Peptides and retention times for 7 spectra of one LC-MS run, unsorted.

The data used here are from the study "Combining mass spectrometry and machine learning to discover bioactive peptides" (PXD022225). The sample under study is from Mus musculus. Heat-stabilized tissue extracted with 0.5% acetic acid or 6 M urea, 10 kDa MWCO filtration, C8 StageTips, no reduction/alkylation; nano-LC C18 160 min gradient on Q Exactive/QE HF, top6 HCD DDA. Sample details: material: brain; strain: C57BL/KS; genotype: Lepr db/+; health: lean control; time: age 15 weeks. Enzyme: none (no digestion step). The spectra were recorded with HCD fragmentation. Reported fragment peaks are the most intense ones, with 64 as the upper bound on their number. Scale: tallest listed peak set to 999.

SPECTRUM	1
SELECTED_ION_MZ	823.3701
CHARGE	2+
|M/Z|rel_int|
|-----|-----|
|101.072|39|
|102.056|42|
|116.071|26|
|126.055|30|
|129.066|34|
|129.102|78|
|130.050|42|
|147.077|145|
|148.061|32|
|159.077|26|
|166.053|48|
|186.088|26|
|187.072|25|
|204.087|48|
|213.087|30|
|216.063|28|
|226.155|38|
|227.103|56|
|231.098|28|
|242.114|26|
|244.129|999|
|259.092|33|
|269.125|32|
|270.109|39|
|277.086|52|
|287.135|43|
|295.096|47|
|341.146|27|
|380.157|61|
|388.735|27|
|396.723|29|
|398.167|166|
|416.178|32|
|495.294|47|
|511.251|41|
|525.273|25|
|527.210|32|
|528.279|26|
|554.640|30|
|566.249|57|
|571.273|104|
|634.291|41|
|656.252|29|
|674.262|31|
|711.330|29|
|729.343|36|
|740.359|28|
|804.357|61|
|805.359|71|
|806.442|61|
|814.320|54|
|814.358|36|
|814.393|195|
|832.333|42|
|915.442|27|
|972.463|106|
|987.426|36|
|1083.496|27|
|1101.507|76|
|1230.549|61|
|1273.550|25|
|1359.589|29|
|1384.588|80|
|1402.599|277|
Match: GAGTEEEGTPKESEPQ
Conf.: 0.99
Peak assignments: 101.072 [a2+]; 102.056 [Imm-E]; 129.066 [b2+]; 130.050 [y1-NH3+]; 147.077 [y1+]; 159.077 [int GT]; 186.088 [b3+]; 187.072 [int EG]; 213.087 [int TE-H2O]; 226.155 [int PK]; 227.103 [y2-NH3+]; 231.098 [int TE]; 244.129 [y2+]; 259.092 [int EE]; 269.125 [b4-H2O+]; 287.135 [b4+]; 398.167 [b5-H2O+]; 416.178 [b5+]; 527.210 [b6-H2O+]; 571.273 [int PKESE]; 656.252 [b7-H2O+]; 674.262 [b7+]; 814.320 [b9-H2O+]; 814.358 [precursor-H2O++]; 814.393 [y7+]; 832.333 [b9+]; 915.442 [y8+]; 972.463 [y9+]; 1083.496 [y10-H2O+]; 1101.507 [y10+]; 1230.549 [y11+]; 1273.550 [b13+]; 1359.589 [y12+]; 1384.588 [b14-H2O+]; 1402.599 [b14+]
Elution time: 13.8 minutes

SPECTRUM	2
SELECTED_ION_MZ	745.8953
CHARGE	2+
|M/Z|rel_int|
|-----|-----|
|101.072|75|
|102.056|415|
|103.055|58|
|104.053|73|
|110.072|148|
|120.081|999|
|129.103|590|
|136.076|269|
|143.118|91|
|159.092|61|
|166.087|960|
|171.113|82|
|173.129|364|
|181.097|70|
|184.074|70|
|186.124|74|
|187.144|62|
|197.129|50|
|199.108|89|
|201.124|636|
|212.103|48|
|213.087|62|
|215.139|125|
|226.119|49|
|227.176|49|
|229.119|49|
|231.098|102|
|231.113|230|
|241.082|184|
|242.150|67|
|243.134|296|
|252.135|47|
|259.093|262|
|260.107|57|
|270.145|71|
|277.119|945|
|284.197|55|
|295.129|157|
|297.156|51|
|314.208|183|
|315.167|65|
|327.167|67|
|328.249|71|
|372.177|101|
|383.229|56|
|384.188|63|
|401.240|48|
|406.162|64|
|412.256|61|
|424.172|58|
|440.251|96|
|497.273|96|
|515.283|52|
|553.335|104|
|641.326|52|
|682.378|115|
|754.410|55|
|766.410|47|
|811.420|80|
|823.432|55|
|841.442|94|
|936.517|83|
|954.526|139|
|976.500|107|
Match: SLLSNPTAGLLEEF
Conf.: 0.99
Peak assignments: 102.056 [Imm-E]; 120.081 [Imm-F]; 143.118 [int GL-CO]; 166.087 [y1+]; 171.113 [int GL]; 173.129 [a2+]; 181.097 [int PT-H2O]; 199.108 [int PT]; 201.124 [b2+]; 212.103 [int NP]; 215.139 [int LE-CO]; 227.176 [int LL]; 231.098 [int EE-CO]; 241.082 [int EE-H2O]; 242.150 [int AGL]; 243.134 [int LE]; 252.135 [int PTA-H2O]; 259.093 [int EE]; 270.145 [int PTA]; 277.119 [y2-H2O+]; 284.197 [int GLL]; 295.129 [y2+]; 297.156 [int LSN-H2O]; 314.208 [b3+]; 315.167 [int LSN]; 327.167 [int PTAG]; 372.177 [int LEE]; 383.229 [b4-H2O+]; 384.188 [int NPTA]; 401.240 [b4+]; 406.162 [y3-H2O+]; 424.172 [y3+]; 440.251 [int PTAGL]; 497.273 [b5-H2O+]; 515.283 [b5+]; 553.335 [int PTAGLL]; 766.410 [b8-H2O+]; 823.432 [b9-H2O+]; 841.442 [b9+]; 936.517 [b10-H2O+]; 954.526 [b10+]; 976.500 [y9+]
Elution time: 111.8 minutes

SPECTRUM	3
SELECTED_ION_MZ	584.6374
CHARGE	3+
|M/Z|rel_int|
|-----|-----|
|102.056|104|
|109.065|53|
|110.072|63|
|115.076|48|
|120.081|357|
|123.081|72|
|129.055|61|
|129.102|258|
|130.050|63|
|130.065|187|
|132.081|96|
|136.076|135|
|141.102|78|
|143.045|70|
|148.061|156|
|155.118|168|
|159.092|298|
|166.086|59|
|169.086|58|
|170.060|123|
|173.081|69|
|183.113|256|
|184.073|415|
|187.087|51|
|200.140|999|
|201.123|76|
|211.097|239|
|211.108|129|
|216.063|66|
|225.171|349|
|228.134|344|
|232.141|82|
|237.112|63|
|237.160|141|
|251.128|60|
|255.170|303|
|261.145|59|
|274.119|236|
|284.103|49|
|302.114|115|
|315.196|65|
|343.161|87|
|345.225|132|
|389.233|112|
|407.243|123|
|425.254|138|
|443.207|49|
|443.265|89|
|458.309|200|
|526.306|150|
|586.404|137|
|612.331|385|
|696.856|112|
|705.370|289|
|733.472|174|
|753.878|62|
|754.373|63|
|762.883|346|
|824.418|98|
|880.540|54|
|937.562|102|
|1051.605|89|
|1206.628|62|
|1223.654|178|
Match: NLDWGDNGFFKILRG
Conf.: 0.99
Peak assignments: 120.081 [Imm-F]; 159.092 [Imm-W]; 200.140 [a2+]; 211.108 [b2-NH3+]; 228.134 [b2+]; 232.141 [y2+]; 274.119 [int DW-CO]; 302.114 [int DW]; 343.161 [b3+]; 345.225 [y3+]; 458.309 [y4+]; 526.306 [y9++]; 586.404 [y5+]; 612.331 [y11++]; 696.856 [y12-NH3++]; 705.370 [y12++]; 733.472 [y6+]; 753.878 [y13-H2O++]; 754.373 [y13-NH3++]; 762.883 [y13++]; 880.540 [y7+]; 937.562 [y8+]; 1051.605 [y9+]; 1206.628 [y11-NH3+]; 1223.654 [y11+]
Elution time: 95.9 minutes

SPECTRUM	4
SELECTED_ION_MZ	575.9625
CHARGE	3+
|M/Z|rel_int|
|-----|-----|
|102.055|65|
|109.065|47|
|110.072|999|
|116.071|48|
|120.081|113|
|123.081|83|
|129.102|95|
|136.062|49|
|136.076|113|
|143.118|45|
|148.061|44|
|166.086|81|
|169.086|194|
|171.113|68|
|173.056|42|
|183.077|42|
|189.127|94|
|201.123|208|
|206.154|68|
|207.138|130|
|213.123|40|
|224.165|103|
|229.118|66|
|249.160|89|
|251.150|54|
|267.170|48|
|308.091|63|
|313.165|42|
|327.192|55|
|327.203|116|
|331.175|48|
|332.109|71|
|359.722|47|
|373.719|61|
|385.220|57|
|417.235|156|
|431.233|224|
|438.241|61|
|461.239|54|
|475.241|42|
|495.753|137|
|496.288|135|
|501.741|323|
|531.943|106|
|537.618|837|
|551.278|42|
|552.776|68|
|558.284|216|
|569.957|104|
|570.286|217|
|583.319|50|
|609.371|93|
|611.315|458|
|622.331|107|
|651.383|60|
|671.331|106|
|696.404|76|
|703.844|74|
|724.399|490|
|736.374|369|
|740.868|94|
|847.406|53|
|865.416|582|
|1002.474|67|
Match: DIRPEIHENYRING
Conf.: 0.99
Peak assignments: 102.055 [Imm-E]; 110.072 [Imm-H]; 136.076 [Imm-Y]; 173.056 [y2-NH3+]; 201.123 [a2+]; 229.118 [b2+]; 251.150 [int IH]; 385.220 [b3+]; 431.233 [b7++]; 495.753 [b8++]; 496.288 [int IRPE]; 501.741 [y8++]; 537.618 [y13+++]; 552.776 [b9++]; 558.284 [y9++]; 569.957 [precursor-H2O+++]; 570.286 [precursor-NH3+++]; 583.319 [a5+]; 611.315 [b5+]; 622.331 [y5+]; 671.331 [y11++]; 696.404 [a6+]; 703.844 [b11-NH3++]; 724.399 [b6+]; 736.374 [y6+]; 740.868 [y12-NH3++]; 847.406 [y7-H2O+]; 865.416 [y7+]; 1002.474 [y8+]
Elution time: 38.8 minutes

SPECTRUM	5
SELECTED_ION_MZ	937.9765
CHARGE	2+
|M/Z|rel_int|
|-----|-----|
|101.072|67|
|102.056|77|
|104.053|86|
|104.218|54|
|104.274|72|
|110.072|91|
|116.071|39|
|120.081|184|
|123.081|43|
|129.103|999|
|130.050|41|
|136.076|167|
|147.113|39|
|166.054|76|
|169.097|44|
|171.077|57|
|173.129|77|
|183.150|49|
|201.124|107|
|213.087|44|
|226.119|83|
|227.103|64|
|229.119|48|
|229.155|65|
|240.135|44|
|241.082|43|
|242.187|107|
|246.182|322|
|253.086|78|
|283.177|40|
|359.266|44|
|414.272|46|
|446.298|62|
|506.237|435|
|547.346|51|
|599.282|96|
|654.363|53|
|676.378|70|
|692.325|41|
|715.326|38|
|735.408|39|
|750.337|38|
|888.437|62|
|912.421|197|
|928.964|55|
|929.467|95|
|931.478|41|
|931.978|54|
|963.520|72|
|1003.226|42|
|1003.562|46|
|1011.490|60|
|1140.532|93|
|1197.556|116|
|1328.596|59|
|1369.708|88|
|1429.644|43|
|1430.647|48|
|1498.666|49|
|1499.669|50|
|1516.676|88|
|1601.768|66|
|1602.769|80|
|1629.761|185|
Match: (+42.01)-SYGRPPPDVEGMTSLKV
Conf.: 0.99
Peak assignments: 102.056 [a1+]; 104.053 [Imm-M]; 130.050 [b1+]; 136.076 [Imm-Y]; 173.129 [int SL-CO]; 201.124 [int SL]; 213.087 [int PD]; 229.119 [int VE]; 229.155 [y2-NH3+]; 242.187 [int LK]; 246.182 [y2+]; 359.266 [y3+]; 446.298 [y4+]; 506.237 [b4+]; 547.346 [y5+]; 599.282 [b11++]; 715.326 [b13++]; 735.408 [y7+]; 912.421 [b8+]; 928.964 [precursor-H2O++]; 929.467 [precursor-NH3++]; 963.520 [y9+]; 1011.490 [b9+]; 1140.532 [b10+]; 1197.556 [b11+]; 1328.596 [b12+]; 1369.708 [y13+]; 1429.644 [b13+]; 1430.647 [b13+ iso1]; 1498.666 [b14-H2O+]; 1499.669 [b14-H2O+ iso1]; 1516.676 [b14+]; 1601.768 [a15+]; 1602.769 [a15+ iso1]; 1629.761 [b15+]
Elution time: 70.1 minutes

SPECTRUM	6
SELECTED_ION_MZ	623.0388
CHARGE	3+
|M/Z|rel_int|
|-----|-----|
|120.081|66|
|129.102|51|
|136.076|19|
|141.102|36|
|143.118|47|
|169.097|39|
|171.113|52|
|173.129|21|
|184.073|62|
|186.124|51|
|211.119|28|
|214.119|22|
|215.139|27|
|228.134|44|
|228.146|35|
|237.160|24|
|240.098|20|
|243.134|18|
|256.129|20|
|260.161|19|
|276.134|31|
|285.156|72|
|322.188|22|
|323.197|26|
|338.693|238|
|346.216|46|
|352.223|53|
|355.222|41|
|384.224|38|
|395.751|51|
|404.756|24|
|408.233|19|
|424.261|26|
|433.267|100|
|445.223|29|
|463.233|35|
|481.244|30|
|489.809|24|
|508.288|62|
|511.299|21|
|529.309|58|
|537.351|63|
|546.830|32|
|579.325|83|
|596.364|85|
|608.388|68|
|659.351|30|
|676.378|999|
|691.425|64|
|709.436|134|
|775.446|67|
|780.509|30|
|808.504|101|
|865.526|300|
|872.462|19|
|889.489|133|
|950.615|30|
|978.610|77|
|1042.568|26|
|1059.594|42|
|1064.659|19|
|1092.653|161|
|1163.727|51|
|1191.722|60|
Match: ARPLVATVGLNVPASVRF
Conf.: 0.99
Peak assignments: 120.081 [Imm-F]; 141.102 [int PA-CO]; 143.118 [int VA-CO]; 169.097 [int PA]; 171.113 [int VA]; 186.124 [int NV-CO]; 211.119 [b2-NH3+]; 214.119 [int NV]; 228.134 [int LN]; 228.146 [b2+]; 256.129 [int PAS]; 285.156 [int GLN]; 322.188 [y2+]; 338.693 [y6++]; 346.216 [b7-H2O++]; 355.222 [b7++]; 384.224 [int VGLN]; 395.751 [b8-H2O++]; 404.756 [b8++]; 424.261 [b9-H2O++]; 433.267 [b9++]; 489.809 [b10++]; 508.288 [y4+]; 511.299 [int PASVR]; 537.351 [b5+]; 546.830 [b11++]; 579.325 [y5+]; 596.364 [b12++]; 608.388 [b6+]; 659.351 [y6-NH3+]; 676.378 [y6+]; 691.425 [b7-H2O+]; 709.436 [b7+]; 775.446 [y7+]; 780.509 [a8+]; 808.504 [b8+]; 865.526 [b9+]; 872.462 [y8-NH3+]; 889.489 [y8+]; 950.615 [a10+]; 978.610 [b10+]; 1042.568 [y10-NH3+]; 1059.594 [y10+]; 1064.659 [a11+]; 1092.653 [b11+]; 1163.727 [a12+]; 1191.722 [b12+]
Elution time: 77.9 minutes

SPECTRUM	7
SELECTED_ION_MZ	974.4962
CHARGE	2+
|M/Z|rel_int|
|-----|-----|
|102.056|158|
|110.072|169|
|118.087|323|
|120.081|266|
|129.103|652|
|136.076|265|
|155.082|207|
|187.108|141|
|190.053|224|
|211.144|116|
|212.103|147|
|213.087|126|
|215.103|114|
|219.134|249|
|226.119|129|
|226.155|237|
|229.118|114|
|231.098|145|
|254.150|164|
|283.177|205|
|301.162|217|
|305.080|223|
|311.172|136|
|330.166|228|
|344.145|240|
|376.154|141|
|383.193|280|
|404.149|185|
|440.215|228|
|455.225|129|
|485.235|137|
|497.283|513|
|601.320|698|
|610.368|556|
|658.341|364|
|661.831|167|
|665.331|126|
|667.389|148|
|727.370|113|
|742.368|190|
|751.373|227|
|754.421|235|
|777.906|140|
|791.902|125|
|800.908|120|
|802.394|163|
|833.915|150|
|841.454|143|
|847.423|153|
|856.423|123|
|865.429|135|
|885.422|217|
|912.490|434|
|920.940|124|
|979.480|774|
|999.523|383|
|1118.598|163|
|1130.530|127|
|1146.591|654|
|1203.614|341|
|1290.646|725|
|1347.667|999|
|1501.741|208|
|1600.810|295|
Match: RGSPVLGSSASFGSGPGVETV
Conf.: 0.99
Peak assignments: 102.056 [Imm-E]; 118.087 [y1+]; 120.081 [Imm-F]; 155.082 [int GP]; 212.103 [int GPG]; 213.087 [int ET-H2O]; 219.134 [y2+]; 229.118 [int VE]; 231.098 [int ET]; 254.150 [int PGV]; 301.162 [b3+]; 311.172 [int GPGV]; 330.166 [y3-H2O+]; 383.193 [int PGVE]; 497.283 [b5+]; 601.320 [y6+]; 610.368 [b6+]; 658.341 [y7+]; 665.331 [b15-H2O++]; 667.389 [b7+]; 727.370 [y8-H2O+]; 742.368 [b17-H2O++]; 751.373 [b17++]; 754.421 [b8+]; 791.902 [b18-H2O++]; 800.908 [b18++]; 802.394 [y9+]; 841.454 [b9+]; 856.423 [b19-H2O++]; 865.429 [b19++]; 912.490 [b10+]; 999.523 [b11+]; 1118.598 [a12+]; 1146.591 [b12+]; 1203.614 [b13+]; 1290.646 [b14+]; 1347.667 [b15+]; 1501.741 [b17+]; 1600.810 [b18+]
Elution time: 59.8 minutes